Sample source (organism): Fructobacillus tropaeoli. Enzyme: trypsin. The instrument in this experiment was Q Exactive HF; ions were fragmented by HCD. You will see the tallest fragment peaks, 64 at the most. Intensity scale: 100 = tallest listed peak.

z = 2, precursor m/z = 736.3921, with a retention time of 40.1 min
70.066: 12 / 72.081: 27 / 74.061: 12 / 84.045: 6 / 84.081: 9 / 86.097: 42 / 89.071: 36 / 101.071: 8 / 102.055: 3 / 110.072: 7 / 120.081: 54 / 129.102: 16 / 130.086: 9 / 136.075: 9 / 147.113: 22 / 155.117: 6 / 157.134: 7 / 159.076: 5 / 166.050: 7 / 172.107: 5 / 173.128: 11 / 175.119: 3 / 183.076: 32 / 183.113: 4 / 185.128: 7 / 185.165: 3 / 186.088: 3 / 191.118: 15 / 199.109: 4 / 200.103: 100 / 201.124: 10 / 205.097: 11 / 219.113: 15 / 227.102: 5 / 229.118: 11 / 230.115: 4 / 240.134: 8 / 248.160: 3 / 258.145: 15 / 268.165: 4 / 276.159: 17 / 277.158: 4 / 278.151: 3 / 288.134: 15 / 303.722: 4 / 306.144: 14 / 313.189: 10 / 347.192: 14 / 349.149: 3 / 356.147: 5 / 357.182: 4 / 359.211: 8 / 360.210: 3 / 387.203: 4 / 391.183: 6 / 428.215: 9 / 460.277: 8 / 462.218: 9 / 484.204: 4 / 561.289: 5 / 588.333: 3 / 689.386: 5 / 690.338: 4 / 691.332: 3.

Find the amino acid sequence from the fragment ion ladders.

Precursor m/z = 736.3921, charge = 2+, neutral mass = 1470.770 Da.

y series | from C-terminus | start H2O + H+ (19.018):
y1 147.113: +128.095 = K
y2 276.159: +129.046 = E
y3 347.192: +71.033 = A
y4 460.277: +113.085 = L/I
y5 588.333: +128.056 = Q
y6 689.386: +101.053 = T
Mass difference, last y ion to MH+: 782.39 = an unread stretch

The b-ion series, read from the N-terminus, with a start of 1.007 (one proton):
b2 200.103: +199.096 = a gap that may be A + Q (this step gives no order)
b3 313.189: +113.086 = L/I
b4 428.215: +115.026 = D

Across the two ladders, b 428.215 to the complement of y 689.386: 355.18 = an unread stretch

Reading, N- to C-terminus: [gap 199.096]LD[gap 355.18]TQLAEK (unresolved stretches are given as masses). Each L may be isoleucine.

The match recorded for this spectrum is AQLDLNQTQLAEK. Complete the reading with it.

199.096 = AQ (calculated 199.096)
355.18 = LNQ (calculated 355.186)
Its calculated mass is 1470.768 Da, and the precursor gives 1470.770.

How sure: near certain
Ion assignments: 74.061: immonium T, 84.045: immonium E-H2O, 84.081: immonium K-NH3, 86.097: immonium L/I, 101.071: immonium Q, 102.055: immonium E, 129.102: y1-H2O, 130.086: y1-NH3, 147.113: y1, 172.107: a2, 183.076: b2-NH3, 200.103: b2, 258.145: y2-H2O, 276.159: y2, 313.189: b3, 347.192: y3, 428.215: b4, 460.277: y4, 588.333: y5, 689.386: y6